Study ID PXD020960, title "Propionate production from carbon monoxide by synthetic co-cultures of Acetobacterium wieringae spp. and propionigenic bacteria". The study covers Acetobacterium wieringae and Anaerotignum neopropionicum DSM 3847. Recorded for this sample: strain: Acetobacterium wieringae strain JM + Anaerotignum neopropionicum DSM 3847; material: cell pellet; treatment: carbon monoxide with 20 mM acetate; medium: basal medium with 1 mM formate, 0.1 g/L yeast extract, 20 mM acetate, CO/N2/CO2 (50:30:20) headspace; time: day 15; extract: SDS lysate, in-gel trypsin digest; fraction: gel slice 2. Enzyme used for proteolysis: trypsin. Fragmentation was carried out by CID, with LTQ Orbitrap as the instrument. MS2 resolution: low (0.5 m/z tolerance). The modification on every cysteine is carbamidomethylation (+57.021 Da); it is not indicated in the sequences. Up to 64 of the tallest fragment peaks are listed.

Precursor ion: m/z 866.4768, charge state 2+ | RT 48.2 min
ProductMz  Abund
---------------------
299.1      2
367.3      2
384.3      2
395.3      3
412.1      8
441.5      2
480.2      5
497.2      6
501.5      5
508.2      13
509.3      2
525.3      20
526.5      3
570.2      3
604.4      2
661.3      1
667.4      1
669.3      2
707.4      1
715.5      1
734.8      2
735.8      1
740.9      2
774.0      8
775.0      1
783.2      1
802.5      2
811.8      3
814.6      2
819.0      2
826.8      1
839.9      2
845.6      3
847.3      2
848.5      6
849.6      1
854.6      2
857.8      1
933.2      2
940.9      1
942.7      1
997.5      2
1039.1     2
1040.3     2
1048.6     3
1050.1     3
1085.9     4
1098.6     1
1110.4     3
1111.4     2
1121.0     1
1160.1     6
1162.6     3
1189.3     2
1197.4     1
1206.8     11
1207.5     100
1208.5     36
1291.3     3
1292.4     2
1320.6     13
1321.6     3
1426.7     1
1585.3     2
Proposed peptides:
#1 LANIIPIEQAVEYMK, 99%
PTMs: none
Monoisotopic mass: 1730.9277 Da
Bond coverage: 5 of 14
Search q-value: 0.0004
Source protein: Pyruvate:ferredoxin oxidoreductase (nifJ_3, A0A136WEC6)
Order not fixed by the main ion series: L1-N3, I7-V11, E12-K15
Identified fragments: [(299.1, "b3"), (395.3, "b4-NH3"), (412.1, "b4"), (497.2, "a5"), (508.2, "b5-NH3"), (509.3, "b5-NH3 M+1"), (525.3, "b5"), (526.5, "b5 M+1"), (570.2, "y4"), (1110.4, "y9"), (1111.4, "y9 M+1"), (1162.6, "b11"), (1207.5, "y10"), (1208.5, "y10 M+1"), (1320.6, "y11"), (1321.6, "y11 M+1")]